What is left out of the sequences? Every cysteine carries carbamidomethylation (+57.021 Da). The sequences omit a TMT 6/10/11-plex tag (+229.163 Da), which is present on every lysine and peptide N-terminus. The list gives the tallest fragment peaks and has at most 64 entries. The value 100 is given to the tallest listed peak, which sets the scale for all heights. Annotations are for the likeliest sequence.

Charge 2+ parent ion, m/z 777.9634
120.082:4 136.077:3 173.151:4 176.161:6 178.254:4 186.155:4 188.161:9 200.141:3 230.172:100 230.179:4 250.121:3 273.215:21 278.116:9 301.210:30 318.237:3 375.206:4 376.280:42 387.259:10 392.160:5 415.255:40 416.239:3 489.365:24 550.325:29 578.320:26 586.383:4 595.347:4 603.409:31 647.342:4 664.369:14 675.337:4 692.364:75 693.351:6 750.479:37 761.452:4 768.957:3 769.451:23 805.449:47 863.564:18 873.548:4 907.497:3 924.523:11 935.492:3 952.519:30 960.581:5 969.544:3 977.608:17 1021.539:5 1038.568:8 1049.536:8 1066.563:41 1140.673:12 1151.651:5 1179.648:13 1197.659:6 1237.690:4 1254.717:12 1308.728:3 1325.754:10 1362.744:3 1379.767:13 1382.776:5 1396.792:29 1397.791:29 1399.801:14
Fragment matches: 376.280 -> y1, 489.365 -> y2, 603.409 -> y3, 750.479 -> y4, 863.564 -> y5, 977.608 -> y6, 1140.673 -> y7, 1254.717 -> y8, 301.210 -> b1, 415.255 -> b2, 578.320 -> b3, 692.364 -> b4, 805.449 -> b5, 952.519 -> b6, 1066.563 -> b7, 1179.648 -> b8, 586.383 -> y3-NH3, 960.581 -> y6-NH3, 1237.690 -> y8-NH3, 675.337 -> b4-NH3, 935.492 -> b6-NH3, 1049.536 -> b7-NH3, 273.215 -> a1, 387.259 -> a2, 550.325 -> a3, 664.369 -> a4, 924.523 -> a6, 1038.568 -> a7, 1151.651 -> a8, 768.957 -> prec-H2O 2+, 769.451 -> prec-NH3 2+, 250.121 -> int(NY-CO), 278.116 -> int(NY), 375.206 -> int(NLF), 392.160 -> int(NYN), 120.082 -> imm. F, 136.077 -> imm. Y, 230.172 -> intact tag
Best candidate: ANYNLFNLK
Conf.: 0.99
Modifications: only the fixed ones | Calculated mass: 1553.8972 Da | Precursor error: +9.7 ppm | Cleavages seen: 8 of 8 | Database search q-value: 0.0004 | Protein match: Tryptophanase (tnaA, Q24Q61) | Protein positions: 38-46 | Order not shown by the fragments: none

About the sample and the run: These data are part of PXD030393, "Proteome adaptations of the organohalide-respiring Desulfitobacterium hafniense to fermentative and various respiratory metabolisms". organism=Desulfitobacterium hafniense DCB-2. The sample: strain: DCB-2; material: cells; extract: OFF-Gel peptide fraction; fraction: 12. Enzyme used for proteolysis: trypsin. Instrument: Orbitrap Fusion Lumos (fragmentation by HCD).